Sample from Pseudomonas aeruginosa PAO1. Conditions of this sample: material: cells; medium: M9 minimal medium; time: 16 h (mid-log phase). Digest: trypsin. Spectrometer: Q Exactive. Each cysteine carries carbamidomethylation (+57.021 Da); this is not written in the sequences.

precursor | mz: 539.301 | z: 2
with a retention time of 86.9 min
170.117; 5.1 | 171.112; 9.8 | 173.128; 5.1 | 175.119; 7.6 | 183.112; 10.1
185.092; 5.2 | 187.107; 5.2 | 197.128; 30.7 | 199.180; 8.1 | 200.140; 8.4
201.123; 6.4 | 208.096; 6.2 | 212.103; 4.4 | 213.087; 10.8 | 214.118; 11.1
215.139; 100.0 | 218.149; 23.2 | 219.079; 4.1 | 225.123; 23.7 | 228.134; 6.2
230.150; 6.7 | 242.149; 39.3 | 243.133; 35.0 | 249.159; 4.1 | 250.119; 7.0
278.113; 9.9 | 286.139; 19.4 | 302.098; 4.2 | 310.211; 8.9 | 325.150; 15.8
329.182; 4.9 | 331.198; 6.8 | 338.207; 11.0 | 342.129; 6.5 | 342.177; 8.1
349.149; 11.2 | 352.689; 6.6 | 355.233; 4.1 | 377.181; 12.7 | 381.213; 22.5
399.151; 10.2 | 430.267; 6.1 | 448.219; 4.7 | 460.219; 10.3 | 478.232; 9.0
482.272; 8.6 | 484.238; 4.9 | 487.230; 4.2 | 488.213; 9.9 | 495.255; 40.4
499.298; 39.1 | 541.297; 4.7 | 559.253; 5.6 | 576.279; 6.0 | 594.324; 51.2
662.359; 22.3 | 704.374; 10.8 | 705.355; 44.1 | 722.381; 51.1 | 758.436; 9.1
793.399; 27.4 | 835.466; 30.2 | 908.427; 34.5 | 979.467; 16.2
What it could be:
- ELIQVNYAK, probability 99%
Modified residues: none
Monoisotopic mass: 1076.5866 Da
Explained intensity: 57%
Backbone bonds with an ion: 6 of 8
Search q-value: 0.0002
Labelled peaks: 215.139 = a2, 594.324 = y5, 722.381 = y6, 705.355 = y6-NH3, 495.255 = y4, 242.149 = IQ internal, 243.133 = b2, 835.466 = y7, 225.123 = b2-H2O, 218.149 = y2, 381.213 = y3, 377.181 = VNY internal, 349.149 = NYA internal, 214.118 = VN internal, 338.207 = b3-H2O, 278.113 = NY internal, 478.232 = y4-NH3, 200.140 = y2-H2O, 342.177 = QVN internal, 250.119 = NY-CO internal, 201.123 = y2-NH3, 228.134 = QV internal, 448.219 = VNYA internal, 355.233 = LIQ internal
Another precursor seems to contribute: VADMYPNLR [z=2] - 171.112 = b2, 175.119 = y1, 286.139 = b3, 499.298 = y4, 662.359 = y5, 793.399 = y6, 908.427 = y7, 979.467 = y8